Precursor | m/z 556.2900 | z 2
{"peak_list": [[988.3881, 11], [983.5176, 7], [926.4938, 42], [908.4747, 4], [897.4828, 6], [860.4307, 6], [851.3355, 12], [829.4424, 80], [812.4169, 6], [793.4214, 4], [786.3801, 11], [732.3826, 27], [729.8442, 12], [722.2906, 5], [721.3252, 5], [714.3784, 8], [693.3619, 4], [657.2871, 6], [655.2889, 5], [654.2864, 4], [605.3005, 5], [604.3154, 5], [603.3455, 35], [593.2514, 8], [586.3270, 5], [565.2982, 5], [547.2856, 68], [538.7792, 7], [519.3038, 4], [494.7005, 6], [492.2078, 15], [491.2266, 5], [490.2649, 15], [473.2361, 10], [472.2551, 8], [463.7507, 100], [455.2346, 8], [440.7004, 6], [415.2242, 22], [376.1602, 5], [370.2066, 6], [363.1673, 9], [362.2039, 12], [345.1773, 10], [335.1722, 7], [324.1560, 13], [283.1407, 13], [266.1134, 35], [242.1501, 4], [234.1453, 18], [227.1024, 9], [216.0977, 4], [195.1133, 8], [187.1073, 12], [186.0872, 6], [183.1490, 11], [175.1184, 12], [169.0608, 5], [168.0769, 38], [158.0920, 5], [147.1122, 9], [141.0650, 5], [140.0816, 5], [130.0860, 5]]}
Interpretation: QGPPELQQSK - 99%
Elemental formula: C47H78N14O17 | Calculated monoisotopic mass: 1110.5669 Da | Precursor mass error: -1.3 ppm | Explained intensity: 79% | Cleavages seen: 9 of 9 | Organism: Mus musculus | Measured neutral mass: 1110.565 Da | Order not shown by the fragments: none
Fragment ions: 147.1122 is y1, 234.1453 is y2, 362.2039 is y3, 490.2649 is y4, 603.3455 is y5, 732.3826 is y6, 829.4424 is y7, 415.2242 is y7²⁺, 926.4938 is y8, 463.7507 is y8²⁺, 983.5176 is y9, 186.0872 is b2, 283.1407 is b3, 130.0860 is y1-NH3, 345.1773 is y3-NH3, 472.2551 is y4-H2O, 473.2361 is y4-NH3, 714.3784 is y6-H2O, 812.4169 is y7-NH3, 908.4747 is y8-H2O, 455.2346 is y8-NH3²⁺, 168.0769 is b2-H2O, 169.0608 is b2-NH3, 266.1134 is b3-NH3, 363.1673 is b4-NH3, 491.2266 is b5-H2O, 492.2078 is b5-NH3, 604.3154 is b6-H2O, 860.4307 is b8-H2O, 158.0920 is a2, 547.2856 is parent-H2O²⁺, 195.1133 is PP internal, 216.0977 is QS internal, 227.1024 is PE internal, 242.1501 is LQ internal, 324.1560 is PPE internal, 370.2066 is LQQ internal, 565.2982 is PPELQ internal

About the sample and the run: The material is from Mus musculus. Enzyme used for proteolysis: trypsin. Spectra were recorded on Q Exactive using HCD fragmentation.